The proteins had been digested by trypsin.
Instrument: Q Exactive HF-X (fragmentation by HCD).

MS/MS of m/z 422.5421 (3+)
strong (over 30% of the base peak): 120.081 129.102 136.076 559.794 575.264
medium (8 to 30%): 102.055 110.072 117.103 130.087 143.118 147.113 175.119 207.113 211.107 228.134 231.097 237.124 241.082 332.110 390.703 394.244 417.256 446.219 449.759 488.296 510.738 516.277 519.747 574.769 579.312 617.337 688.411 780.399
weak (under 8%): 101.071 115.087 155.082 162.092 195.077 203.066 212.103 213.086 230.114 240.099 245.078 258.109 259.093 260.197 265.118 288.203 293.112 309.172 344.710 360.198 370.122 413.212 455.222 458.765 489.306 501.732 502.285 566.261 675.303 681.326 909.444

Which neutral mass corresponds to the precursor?
The m/z less the proton mass (1.00728), all multiplied by 3, is 1264.604 Da.

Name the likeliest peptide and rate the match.
VQEEYEANRK, secure, 99%

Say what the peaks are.
136.076 is imm. Y, 129.102 is y1-H2O+, 575.264 is y9-NH3++, 488.296 is y4+, 147.113 is y1+, 510.738 is y8-H2O++, 617.337 is y5+, 102.055 is imm. E, 574.769 is y9-H2O++, 780.399 is y6+, 390.703 is y6++, 130.087 is y1-NH3+, 446.219 is y7-H2O++, 228.134 is b2+, 519.747 is y8++, 417.256 is y3+, 211.107 is b2-NH3+, 909.444 is y7+, 455.222 is y7++, 101.071 is imm. Q, 309.172 is y5++

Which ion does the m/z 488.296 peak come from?
The ion y4+ gives the peak at m/z 488.296; it corresponds to the last 4 residues (ANRK), charge 1+.

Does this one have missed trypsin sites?
The count is 1, after R9.